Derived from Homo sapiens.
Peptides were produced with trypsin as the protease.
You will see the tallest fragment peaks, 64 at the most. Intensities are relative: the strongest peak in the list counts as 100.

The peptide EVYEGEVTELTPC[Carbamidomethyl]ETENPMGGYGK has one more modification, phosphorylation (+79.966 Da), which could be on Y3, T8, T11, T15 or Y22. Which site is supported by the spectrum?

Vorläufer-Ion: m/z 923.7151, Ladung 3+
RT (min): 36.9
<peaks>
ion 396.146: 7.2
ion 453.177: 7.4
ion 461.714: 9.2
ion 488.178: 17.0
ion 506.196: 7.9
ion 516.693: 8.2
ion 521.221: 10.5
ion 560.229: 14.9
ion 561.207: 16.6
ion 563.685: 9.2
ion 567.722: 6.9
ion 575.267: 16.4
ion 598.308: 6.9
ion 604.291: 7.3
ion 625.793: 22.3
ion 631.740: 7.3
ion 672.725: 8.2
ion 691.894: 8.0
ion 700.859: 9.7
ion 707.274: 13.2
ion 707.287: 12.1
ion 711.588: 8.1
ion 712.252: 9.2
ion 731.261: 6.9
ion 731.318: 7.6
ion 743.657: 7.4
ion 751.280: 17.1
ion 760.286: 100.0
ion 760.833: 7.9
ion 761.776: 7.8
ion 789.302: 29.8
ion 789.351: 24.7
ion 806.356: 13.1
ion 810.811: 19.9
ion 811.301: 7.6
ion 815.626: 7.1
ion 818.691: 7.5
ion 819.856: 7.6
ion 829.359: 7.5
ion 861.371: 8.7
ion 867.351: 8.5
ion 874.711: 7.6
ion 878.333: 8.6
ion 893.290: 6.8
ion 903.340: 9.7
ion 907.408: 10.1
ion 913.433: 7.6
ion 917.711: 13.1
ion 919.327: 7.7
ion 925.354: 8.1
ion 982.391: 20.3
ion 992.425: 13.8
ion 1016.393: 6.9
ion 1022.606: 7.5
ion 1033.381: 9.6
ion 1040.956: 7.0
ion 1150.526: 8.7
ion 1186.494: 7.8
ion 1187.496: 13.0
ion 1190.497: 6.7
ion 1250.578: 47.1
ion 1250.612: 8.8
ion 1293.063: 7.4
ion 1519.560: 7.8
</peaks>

Y22 fits y5 at 561.207, y7 at 789.302 and y8 at 903.340; the alternative, T15, fails to. Looking at y13(2+) at 760.286, y7 at 789.302 and b11 at 1250.578, the match is with Y22, not with T11. y13(2+) at 760.286, y7 at 789.302 and b11 at 1250.578 can be explained by Y22 but not by T8. The modification is on Y22: EVYEGEVTELTPC[Carbamidomethyl]ETENPMGGY[Phospho]GK.

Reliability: secure, 99%
Peak assignments:
int. TPC[Carbamidomethyl]E: 488.178
y9(2+): 516.693
b4: 521.221
b5-H2O: 560.229
y5: 561.207
y11(2+): 631.740
b6: 707.287
y13-H2O(2+): 751.280
y13(2+): 760.286
y7: 789.302
b7: 806.356
y14(2+): 810.811
y15(2+): 867.351
y8: 903.340
b8: 907.408
prec-H2O(3+): 917.711
y17(2+): 982.391
b11: 1250.578
y13: 1519.560